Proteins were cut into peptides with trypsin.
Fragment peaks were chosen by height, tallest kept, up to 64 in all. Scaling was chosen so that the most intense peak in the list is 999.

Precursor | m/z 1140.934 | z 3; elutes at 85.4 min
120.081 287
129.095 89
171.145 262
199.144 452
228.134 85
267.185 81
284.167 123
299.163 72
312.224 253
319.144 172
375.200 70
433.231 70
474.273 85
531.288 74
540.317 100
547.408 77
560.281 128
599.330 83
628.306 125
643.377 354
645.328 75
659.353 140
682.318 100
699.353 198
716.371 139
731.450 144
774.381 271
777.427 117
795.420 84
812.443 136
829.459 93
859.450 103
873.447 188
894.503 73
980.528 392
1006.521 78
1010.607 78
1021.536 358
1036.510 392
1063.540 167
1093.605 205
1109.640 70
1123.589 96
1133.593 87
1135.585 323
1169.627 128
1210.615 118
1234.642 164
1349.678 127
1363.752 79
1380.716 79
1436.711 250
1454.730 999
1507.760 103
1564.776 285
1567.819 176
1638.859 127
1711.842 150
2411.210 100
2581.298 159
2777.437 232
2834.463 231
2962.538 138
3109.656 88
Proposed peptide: VVIFGAGPVGLVTGNVASAFGASDVVYVDVFEHK, probability 0.99
Modifications: none
Calculated mass: 3419.7765 Da
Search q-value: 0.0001
Measured neutral mass: 3419.780 Da
Stretches of unproven order: G5-A6, P8-V9, G10-L11, V12-A19, F31-E32, H33-K34
Assigned peaks:
120.081  imm(F)
199.144  b2
284.167  y2
312.224  b3
560.281  y4
659.353  y5
774.381  y6
873.447  y7
1010.607  b11
1036.510  y8
1135.585  y9
1234.642  y10
1349.678  y11
1363.752  b15-H2O
1380.716  y27-NH3^2
1436.711  y12
1507.760  y13
1564.776  y14
1711.842  y15
2411.210  y23
2581.298  y25
2777.437  y27
2834.463  y28
2962.538  y30